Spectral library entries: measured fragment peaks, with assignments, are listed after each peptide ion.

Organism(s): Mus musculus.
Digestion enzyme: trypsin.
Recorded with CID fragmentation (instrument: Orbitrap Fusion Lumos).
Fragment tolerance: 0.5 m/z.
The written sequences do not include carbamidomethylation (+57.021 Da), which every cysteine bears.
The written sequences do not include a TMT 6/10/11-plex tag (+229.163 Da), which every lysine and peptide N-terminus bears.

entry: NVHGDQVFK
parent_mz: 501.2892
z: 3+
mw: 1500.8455
data:
  - [290.59, 6]
  - [291.24, 5]
  - [319.44, 4]
  - [359.22, 10, "y1-17"]
  - [367.01, 6]
  - [376.45, 49]
  - [377.31, 33]
  - [385.46, 4]
  - [426.83, 17]
  - [430.38, 8]
  - [431.99, 4]
  - [441.01, 100, "b6^2+"]
  - [441.83, 13]
  - [443.30, 7, "b2"]
  - [444.26, 4]
  - [451.33, 4]
  - [453.73, 4]
  - [458.49, 4]
  - [467.69, 8]
  - [469.62, 5]
  - [472.69, 4]
  - [473.39, 18]
  - [474.32, 16]
  - [475.31, 9]
  - [476.56, 51]
  - [477.39, 6]
  - [478.93, 4]
  - [480.36, 10]
  - [481.69, 13]
  - [482.43, 4]
  - [483.57, 7]
  - [485.82, 14]
  - [487.10, 9]
  - [488.24, 6]
  - [489.31, 5]
  - [490.28, 42, "b7^2+"]
  - [490.90, 37]
  - [491.61, 5]
  - [492.86, 26]
  - [495.76, 22]
  - [523.33, 70, "y2"]
  - [524.35, 43]
  - [528.26, 8]
  - [529.28, 15]
  - [530.36, 11]
  - [544.96, 7]
  - [550.17, 6]
  - [552.17, 6]
  - [564.44, 7]
  - [580.29, 14, "b3"]
  - [581.33, 7, "b3 iso1"]
  - [585.73, 4]
  - [606.70, 4]
  - [622.42, 17, "y3"]
  - [623.38, 11]
  - [625.05, 5]
  - [644.35, 10]
  - [674.69, 7]
  - [733.48, 4]
  - [734.53, 5]
  - [750.48, 6, "y4"]
  - [751.45, 5]
  - [752.53, 4]
  - [923.59, 4]
Est. probability: 0.99